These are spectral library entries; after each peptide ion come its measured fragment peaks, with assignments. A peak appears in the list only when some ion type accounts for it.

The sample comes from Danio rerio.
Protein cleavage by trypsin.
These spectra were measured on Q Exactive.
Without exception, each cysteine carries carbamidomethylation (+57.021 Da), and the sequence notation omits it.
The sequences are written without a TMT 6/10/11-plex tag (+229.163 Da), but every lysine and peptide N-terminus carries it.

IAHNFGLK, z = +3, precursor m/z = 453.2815
[110.072, 100] "immonium H",
[120.081, 22] "immonium F",
[230.170, 45] "whole tag",
[276.180, 5] "b3++",
[315.260, 7] "a1",
[343.254, 17] "b1",
[376.277, 32] "y1",
[386.297, 5] "a2",
[414.292, 45] "b2",
[489.362, 4] "y2",
[546.383, 14] "y3",
[551.354, 12] "b3"
Confidence: 99%